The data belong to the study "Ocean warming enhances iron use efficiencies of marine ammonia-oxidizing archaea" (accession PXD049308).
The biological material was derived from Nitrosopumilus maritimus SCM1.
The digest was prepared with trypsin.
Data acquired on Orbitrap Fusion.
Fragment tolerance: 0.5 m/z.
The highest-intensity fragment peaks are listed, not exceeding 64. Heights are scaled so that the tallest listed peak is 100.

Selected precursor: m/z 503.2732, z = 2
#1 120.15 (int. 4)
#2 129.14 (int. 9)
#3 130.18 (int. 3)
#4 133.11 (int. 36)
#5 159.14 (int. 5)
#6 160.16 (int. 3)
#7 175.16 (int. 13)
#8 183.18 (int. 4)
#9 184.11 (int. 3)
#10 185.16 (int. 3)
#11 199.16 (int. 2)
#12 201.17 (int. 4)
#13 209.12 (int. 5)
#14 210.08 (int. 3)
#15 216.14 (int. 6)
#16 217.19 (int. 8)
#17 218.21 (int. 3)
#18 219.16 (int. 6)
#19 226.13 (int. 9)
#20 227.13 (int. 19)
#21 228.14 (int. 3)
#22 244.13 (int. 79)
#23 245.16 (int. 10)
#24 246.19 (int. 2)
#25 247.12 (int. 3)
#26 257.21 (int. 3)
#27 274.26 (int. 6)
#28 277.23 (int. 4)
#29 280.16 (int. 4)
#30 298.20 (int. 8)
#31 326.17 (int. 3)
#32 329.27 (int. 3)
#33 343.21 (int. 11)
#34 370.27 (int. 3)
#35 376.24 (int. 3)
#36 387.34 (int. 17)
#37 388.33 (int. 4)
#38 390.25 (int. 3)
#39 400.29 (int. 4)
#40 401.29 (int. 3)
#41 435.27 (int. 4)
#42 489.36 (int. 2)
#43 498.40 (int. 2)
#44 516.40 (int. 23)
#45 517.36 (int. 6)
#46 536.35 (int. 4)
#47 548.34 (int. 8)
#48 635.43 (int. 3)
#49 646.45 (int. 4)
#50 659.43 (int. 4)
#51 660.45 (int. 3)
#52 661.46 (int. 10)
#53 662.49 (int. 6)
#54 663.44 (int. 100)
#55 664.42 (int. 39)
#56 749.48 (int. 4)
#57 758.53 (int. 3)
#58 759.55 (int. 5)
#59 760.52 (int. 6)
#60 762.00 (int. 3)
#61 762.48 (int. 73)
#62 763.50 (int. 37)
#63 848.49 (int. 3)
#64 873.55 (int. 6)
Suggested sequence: DQVFELVR (0.99)
Modifications: none
Molecular formula: C45H72N12O14
Calculated monoisotopic mass: 1004.5291 Da
Mass error: +2.7 ppm
Backbone bonds with an ion: 6 of 7
Protein match: Aldehyde dehydrogenase (Nmar_1608, A9A626)
Neutral mass: 1004.532 Da
Stretches of unproven order: D1-Q2
Peaks accounted for:
175.16,y1
274.26,y2
387.34,y3
516.40,y4
663.44,y5
762.48,y6
244.13,b2
343.21,b3
257.21,y2-NH3
370.27,y3-NH3
498.40,y4-H2O
646.45,y5-NH3
873.55,y7-NH3
226.13,b2-H2O
227.13,b2-NH3
326.17,b3-NH3
216.14,a2
120.15,imm(F)
388.33,y3 isotope
517.36,y4 isotope
664.42,y5 isotope
763.50,y6 isotope